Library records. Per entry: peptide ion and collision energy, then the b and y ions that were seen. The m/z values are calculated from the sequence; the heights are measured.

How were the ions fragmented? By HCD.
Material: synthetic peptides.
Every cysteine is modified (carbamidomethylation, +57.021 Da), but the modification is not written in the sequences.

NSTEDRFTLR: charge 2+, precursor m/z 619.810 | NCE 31
175.12	579	y1
202.08	160	b2
288.20	60	y2
346.71	999	y5^2+
389.25	80	y3
404.23	390	y6^2+
468.75	10	y7^2+
519.27	80	y8^2+
536.32	180	y4
547.20	30	b5
562.79	110	y9^2+
692.42	60	y5
703.30	70	b6
850.37	30	b7
951.42	90	b8
1064.50	230	b9

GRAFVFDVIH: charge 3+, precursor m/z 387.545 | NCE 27
156.08	949	y1
214.13	40	b2
269.16	330	y2
285.17	90	b3
315.67	120	y5^2+
368.23	190	y3
432.24	999	b4
483.26	649	y4
531.30	949	b5
630.32	380	y5
678.37	40	b6
793.40	30	b7

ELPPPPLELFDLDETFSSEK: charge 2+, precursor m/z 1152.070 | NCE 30
147.11	10	y1
243.13	40	b2
340.19	20	b3
363.19	20	y3
437.24	20	b4
450.22	20	y4
534.29	10	b5
597.29	10	y5
631.34	20	b6
698.34	20	y6
744.43	10	b7
827.38	20	y7
885.43	20	y15^2+
933.95	340	y16^2+
942.41	10	y8
982.48	240	y17^2+
1031.01	999	y18^2+
1055.49	30	y9
1317.58	20	y11
1430.67	20	y12
1769.85	20	y15
1866.90	20	y16
1963.95	10	y17

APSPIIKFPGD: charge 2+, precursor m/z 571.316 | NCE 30
134.04	20	y1
169.10	360	b2
256.13	400	b3
288.12	380	y3
395.23	40	y7^2+
435.19	140	y4
443.76	999	y8^2+
466.27	70	b5
487.27	180	y9^2+
535.80	220	y10^2+
563.28	240	y5
579.35	30	b6
676.37	420	y6
789.45	120	y7
854.51	110	b8
886.50	420	y8
973.54	280	y9

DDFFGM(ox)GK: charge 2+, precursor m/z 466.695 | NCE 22
147.11	20	y1
204.13	60	y2
231.06	460	b2
351.17	30	y3
351.67	390	y6^2+
378.13	310	b3
408.19	799	y4
525.20	30	b4
555.26	999	y5
702.33	689	y6
817.35	20	y7

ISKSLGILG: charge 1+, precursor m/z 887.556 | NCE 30
201.12	90	b2
329.22	250	b3
416.25	290	b4
529.33	210	b5
586.36	629	b6
687.44	210	y7
699.44	999	b7
812.52	430	b8

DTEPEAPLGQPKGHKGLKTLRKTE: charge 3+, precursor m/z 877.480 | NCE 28
217.08	71	b2
346.12	59	b3
572.22	24	b5
587.37	36	y10^2+
643.26	71	b6
684.41	36	y12^2+
793.40	24	b15^2+
796.98	190	y14^2+
875.53	24	y7
889.52	155	y16^2+
946.07	48	y17^2+
994.59	999	y18^2+
1030.11	226	y19^2+
1045.64	48	y9
1094.63	107	y20^2+
1143.16	606	y21^2+
1207.68	24	y22^2+